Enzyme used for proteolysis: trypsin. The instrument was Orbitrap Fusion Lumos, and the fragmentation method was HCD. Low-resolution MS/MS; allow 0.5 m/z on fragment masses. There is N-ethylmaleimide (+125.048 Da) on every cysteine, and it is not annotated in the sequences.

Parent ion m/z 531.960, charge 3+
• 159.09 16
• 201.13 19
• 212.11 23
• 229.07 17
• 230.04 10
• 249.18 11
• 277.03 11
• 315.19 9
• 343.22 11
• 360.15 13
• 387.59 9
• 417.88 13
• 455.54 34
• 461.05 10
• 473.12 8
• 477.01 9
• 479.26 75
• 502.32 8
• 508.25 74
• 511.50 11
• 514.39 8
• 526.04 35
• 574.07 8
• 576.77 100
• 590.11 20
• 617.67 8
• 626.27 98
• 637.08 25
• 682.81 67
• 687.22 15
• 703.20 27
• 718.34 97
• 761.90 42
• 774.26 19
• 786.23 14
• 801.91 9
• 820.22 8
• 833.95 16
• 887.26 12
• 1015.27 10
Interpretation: ASALVHQIHWYLR
Assignment confidence: 0.99
Next best: n/a
Modified residues: none
Elemental formula: C75H112N22O17
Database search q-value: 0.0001
Residues whose order the peaks leave open: W10-R13
Peaks accounted for: 637.08 [y4], 774.26 [y5], 387.59 [y5(2+)], 887.26 [y6], 1015.27 [y7], 508.25 [y7(2+)], 576.77 [y8(2+)], 626.27 [y9(2+)], 417.88 [y9(3+)], 682.81 [y10(2+)], 455.54 [y10(3+)], 718.34 [y11(2+)], 761.90 [y12(2+)], 343.22 [b4], 820.22 [b8], 212.11 [b3-H2O], 479.26 [b9(2+) or y11(3+)], 526.04 [prec-H2O(3+)]